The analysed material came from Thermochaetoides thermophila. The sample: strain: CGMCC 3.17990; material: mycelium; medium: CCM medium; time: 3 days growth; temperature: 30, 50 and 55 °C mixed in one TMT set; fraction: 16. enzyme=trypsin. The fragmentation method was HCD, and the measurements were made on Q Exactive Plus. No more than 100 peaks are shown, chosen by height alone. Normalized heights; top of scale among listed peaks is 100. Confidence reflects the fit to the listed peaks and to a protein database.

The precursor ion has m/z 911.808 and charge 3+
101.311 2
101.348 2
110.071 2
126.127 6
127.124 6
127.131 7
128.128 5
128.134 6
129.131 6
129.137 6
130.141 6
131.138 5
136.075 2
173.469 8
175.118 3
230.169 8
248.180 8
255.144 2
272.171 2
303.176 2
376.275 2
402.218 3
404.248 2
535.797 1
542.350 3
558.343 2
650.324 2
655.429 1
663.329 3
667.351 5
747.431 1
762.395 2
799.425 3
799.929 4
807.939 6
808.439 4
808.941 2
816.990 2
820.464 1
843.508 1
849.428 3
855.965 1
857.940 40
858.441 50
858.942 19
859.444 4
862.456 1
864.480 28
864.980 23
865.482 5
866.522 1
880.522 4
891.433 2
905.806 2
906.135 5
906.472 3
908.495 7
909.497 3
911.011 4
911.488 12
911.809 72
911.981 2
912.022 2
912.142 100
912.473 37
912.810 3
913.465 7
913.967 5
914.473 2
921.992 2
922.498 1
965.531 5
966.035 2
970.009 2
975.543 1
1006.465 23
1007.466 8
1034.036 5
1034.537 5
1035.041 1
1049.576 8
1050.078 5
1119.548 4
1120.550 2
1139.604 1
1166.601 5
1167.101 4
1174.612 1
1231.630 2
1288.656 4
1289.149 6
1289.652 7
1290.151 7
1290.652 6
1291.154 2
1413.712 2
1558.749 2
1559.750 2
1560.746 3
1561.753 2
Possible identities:
1) [TMT6plex]-GDFNVEDIPPLRQDLQPPSNPR: firm
Mods: a TMT 6/10/11-plex tag on the N-terminus | Monoisotopic mass: 2732.4085 Da | Bonds covered: 12 of 21 | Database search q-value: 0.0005 | Protein: Putative ribosomal protein (CTHT_0062380, G0SE45) | Taxon: Chaetomium thermophilum | Neutral mass: 2732.402 Da | Residues the ladder does not order: G1-D2, F3-N4, P9-D14, P17-S19
Interpreted peaks: reporter ion at 126.127 | reporter ion at 127.124 | reporter ion at 127.131 | reporter ion at 128.128 | reporter ion at 128.134 | reporter ion at 129.131 | reporter ion at 129.137 | reporter ion at 130.141 | reporter ion at 131.138 | y1 at 175.118 | intact tag at 230.169 | y2-NH3 at 255.144 | y2 at 272.171 | b2 at 402.218 | y6-NH3 at 650.324 | b4 at 663.329 | y6 at 667.351 | b5 at 762.395 | y14-NH3^2 at 799.425 | y14-NH3^2+i at 799.929 | y14^2 at 807.939 | y14^2+i at 808.439 | y14^2+2i at 808.941 | y15^2 at 864.480 | y15^2+i at 864.980 | y15^2+2i at 865.482 | b6 at 891.433 | precursor-H2O^3 at 905.806 | precursor-NH3^3 at 906.135 | precursor-NH3^3+i at 906.472 | y8 at 908.495 | y8+i at 909.497 | precursor^3 at 911.809 | precursor^3+i at 912.142 | precursor^3+2i at 912.473 | precursor^3+3i at 912.810 | b14^2 at 913.465 | b14^2+i at 913.967 | b14^2+2i at 914.473 | y16^2 at 921.992 | y16^2+i at 922.498 | b15^2 at 970.009 | b7 at 1006.465 | b7+i at 1007.466 | b16^2 at 1034.036 | b16^2+i at 1034.537 | b16^2+2i at 1035.041 | b8 at 1119.548 | b8+i at 1120.550 | y20^2 at 1166.601 | y20^2+i at 1167.101 | b19^2 at 1174.612 | b20^2 at 1231.630